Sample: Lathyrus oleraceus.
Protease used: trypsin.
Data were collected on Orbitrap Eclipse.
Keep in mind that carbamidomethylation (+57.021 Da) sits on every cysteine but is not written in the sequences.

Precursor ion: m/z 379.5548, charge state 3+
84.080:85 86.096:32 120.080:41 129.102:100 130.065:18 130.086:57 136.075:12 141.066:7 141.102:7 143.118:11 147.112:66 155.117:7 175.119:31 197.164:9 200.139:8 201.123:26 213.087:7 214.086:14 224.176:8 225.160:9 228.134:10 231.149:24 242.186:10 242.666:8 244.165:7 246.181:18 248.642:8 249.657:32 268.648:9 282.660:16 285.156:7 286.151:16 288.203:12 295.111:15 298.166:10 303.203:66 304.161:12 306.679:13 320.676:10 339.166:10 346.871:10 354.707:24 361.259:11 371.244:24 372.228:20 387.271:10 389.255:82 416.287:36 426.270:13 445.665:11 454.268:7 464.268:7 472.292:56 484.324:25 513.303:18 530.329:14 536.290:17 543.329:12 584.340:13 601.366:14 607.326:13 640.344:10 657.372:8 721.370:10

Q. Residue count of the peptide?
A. It has 10 residues.

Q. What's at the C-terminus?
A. K = lysine.

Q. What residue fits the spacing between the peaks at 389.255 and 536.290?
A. Observed 147.035, residue mass 147.035, matched to methionine (M) with oxidation.

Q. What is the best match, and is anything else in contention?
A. KLFM(+15.99)ANIGVK - 99%

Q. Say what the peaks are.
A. y1 147.11; y2 246.18; y3 303.20; y4 416.29; y5 530.33; y6 601.37; b2 242.19; b3 389.26; b4 536.29; b4++ 268.65; b5 607.33; b6 721.37; y1-H2O 129.10; y1-NH3 130.09; y5-NH3 513.30; y6-NH3 584.34; b2-H2O 224.18; b2-NH3 225.16; b3-H2O 371.24; b3-NH3 372.23; b4-CH4SO 472.29; b5-CH4SO 543.33; b6-CH4SO 657.37; a3 361.26; internal-NI-CO 200.14; internal-NI 228.13; internal-NIG 285.16; internal-FM(+15.99) 295.11; Imm-K-NH3 84.08; Imm-L/I 86.10; Imm-F 120.08

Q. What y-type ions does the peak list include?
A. y1, y2, y3, y4, y5 and y6.

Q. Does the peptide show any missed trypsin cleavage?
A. 1 left uncut: after K1.